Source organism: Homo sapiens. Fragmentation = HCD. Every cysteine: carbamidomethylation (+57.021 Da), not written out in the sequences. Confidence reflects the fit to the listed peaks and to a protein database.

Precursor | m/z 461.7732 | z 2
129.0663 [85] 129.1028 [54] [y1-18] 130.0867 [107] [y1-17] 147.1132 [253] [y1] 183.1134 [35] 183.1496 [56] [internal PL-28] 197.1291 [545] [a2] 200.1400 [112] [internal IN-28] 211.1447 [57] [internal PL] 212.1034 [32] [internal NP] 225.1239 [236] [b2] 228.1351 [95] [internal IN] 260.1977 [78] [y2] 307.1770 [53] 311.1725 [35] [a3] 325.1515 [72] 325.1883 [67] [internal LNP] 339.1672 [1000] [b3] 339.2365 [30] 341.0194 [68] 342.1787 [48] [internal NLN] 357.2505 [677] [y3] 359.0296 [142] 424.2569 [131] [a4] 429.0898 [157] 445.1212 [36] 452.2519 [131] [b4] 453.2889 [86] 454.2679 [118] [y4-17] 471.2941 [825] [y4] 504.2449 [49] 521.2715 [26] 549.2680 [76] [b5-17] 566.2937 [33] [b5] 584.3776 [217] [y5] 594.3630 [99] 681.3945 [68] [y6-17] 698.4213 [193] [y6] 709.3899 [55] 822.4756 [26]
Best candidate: [Gln->pyro-Glu]-QINLNPLK
Conf.: 99%
Modified residues: cyclisation to pyroglutamate on the N-terminus | Elemental formula: C42H71N11O12 | Calculated mass: 921.5284 Da | Precursor mass error: +3.8 ppm | Share of listed intensity explained: 84% | Protein match: Synaptophysin-like protein 1 (SYPL1, Q16563) | Species: Homo sapiens | Observed mass: 921.532 Da | Order taken from the database: Q1-I2